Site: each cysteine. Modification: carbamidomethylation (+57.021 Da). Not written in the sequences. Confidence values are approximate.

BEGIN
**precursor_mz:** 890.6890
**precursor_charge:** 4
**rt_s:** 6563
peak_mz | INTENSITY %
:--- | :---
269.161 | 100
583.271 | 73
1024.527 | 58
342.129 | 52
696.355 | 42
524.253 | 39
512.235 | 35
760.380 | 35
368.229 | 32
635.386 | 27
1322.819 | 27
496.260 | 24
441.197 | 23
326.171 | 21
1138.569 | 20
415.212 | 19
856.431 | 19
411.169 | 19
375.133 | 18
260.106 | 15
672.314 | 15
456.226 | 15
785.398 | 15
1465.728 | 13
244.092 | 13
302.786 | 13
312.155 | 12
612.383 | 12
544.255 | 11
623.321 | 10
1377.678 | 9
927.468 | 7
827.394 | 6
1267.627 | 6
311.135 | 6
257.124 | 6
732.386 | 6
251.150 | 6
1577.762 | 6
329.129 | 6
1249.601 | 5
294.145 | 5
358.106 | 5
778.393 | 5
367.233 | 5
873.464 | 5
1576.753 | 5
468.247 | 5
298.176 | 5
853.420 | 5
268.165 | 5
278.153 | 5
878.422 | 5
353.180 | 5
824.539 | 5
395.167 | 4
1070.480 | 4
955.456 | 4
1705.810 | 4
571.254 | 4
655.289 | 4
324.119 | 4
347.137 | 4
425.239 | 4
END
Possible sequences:
- DPEVAAIMQDPVMQSILQQAQQNPAALQEHMK: 99%
Mods: none
Formula: C151H247N43O50S3
Calculated mass: 3558.7269 Da
Error: -0.0 ppm
Cleavages seen: 18 of 31
Organism: Saccharomyces cerevisiae
Observed mass: 3558.727 Da
Order not fixed by the main ion series: D1-E3, P11-Q19, A20-Q22, M31-K32
Peak annotations: 244.09 internal QD; 257.12 internal QQ; 260.11 internal MQ; 278.15 y2; 312.16 internal DPV; 324.12 b3-H2O; 326.17 internal PEV; 329.13 internal MQS-H2O; 342.13 b3; 347.14 internal MQS; 375.13 internal MQD; 395.17 internal QEH; 415.21 y3; 441.20 b4; 456.23 internal PVMQ; 468.25 internal PEVAA; 512.24 b5; 544.26 y4; 583.27 b6; 655.29 y5-NH3; 672.31 y5; 696.36 b7; 785.40 y6; 827.39 b8; 856.43 y7; 927.47 y8; 955.46 b9; 1024.53 y9; 1070.48 b10; 1138.57 y10; 1465.73 y13; 1576.75 y14-NH3; 1577.76 y14-NH3 isotope

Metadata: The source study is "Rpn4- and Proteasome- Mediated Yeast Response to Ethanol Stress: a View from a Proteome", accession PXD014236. In terms of species, the sample is from Saccharomyces cerevisiae. Recorded for this sample: medium: YPD. Digestion protease: trypsin. Spectra from Q Exactive HF.